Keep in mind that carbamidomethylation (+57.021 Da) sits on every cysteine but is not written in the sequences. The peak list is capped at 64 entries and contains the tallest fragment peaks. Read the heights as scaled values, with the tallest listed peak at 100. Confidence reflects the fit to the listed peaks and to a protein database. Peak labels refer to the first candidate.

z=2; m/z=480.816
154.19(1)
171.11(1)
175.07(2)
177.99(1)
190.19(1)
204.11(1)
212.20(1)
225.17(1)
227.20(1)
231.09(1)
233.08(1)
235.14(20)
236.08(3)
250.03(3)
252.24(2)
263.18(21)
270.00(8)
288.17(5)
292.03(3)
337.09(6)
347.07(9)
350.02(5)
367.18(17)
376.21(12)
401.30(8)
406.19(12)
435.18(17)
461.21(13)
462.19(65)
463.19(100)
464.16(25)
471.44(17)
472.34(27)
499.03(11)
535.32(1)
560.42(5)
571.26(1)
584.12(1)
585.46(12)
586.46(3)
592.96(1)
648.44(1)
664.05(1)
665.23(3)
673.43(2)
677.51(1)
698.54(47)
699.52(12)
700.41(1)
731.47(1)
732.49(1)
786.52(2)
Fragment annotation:
288.17,y2+
401.30,y3+
472.34,y4+
585.46,y5+
698.54,y6+
350.02,y6++
263.18,b2+
376.21,b3+
560.42,b5+
673.43,b6+
235.14,a2+
586.46,y5+ isotope
699.52,y6+ isotope
Best hit: YVLIALLR - 99%
PTMs: none
Theoretical neutral mass: 959.6168 Da
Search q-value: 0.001
Protein: Ubiquitin fusion degradation protein 4 (UFD4, P33202)
Order not fixed by the main ion series: Y1-V2, L7-R8

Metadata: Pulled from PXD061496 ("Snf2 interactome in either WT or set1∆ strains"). Material from Saccharomyces cerevisiae was analysed. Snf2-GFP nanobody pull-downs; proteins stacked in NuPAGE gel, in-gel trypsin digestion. The enzyme used for digestion was trypsin. Run on Orbitrap Fusion. The fragment scans are low resolution (about ±0.5 m/z).